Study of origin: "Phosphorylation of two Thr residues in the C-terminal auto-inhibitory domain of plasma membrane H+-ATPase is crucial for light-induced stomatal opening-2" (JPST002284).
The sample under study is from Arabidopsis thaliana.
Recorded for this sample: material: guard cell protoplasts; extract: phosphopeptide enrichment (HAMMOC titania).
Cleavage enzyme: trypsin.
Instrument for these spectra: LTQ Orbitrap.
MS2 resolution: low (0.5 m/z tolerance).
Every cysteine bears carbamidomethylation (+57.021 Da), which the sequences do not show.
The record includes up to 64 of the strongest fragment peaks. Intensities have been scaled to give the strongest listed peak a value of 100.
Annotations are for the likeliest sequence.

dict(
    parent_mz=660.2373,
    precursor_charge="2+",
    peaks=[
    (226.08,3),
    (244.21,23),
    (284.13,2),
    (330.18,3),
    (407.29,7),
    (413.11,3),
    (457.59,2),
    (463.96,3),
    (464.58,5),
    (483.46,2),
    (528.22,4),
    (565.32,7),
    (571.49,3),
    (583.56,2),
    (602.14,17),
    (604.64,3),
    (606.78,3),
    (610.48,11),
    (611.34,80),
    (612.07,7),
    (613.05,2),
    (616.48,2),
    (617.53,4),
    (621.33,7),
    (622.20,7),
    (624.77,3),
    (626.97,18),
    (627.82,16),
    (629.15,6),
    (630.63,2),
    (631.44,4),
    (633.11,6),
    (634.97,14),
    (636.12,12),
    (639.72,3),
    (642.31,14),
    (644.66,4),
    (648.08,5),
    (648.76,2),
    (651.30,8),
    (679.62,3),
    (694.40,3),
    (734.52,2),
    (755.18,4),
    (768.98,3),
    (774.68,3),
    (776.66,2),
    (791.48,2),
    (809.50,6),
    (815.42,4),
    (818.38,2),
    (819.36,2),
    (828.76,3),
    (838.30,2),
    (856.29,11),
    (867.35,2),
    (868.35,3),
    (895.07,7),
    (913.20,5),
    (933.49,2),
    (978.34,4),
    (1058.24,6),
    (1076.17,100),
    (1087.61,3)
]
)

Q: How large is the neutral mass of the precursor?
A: First m/z − 1.00728, then × 2: 1318.460 Da.

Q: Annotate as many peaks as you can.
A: 244.21: y2 | 284.13: b3-98 | 407.29: y3 | 413.11: b4-98 | 528.22: b5-98 | 565.32: y5 | 611.34: precursor-98^2 | 694.40: y6 | 755.18: b6 | 791.48: y7-18 | 809.50: y7 | 815.42: b8-98 | 838.30: b7-18 | 856.29: b7 | 913.20: b8 | 978.34: b9-98 | 1076.17: b9

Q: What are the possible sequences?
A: [+42.0106]-GDS[+79.9663]EDETGYPK
ID confidence: high, 99%

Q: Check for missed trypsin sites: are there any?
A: Zero.

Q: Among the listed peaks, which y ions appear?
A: y2, y3, y5, y6 and y7.

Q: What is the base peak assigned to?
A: What appears at m/z 1076.17 is b9, namely the first 9 residues (GDSEDETGY), charge 1+.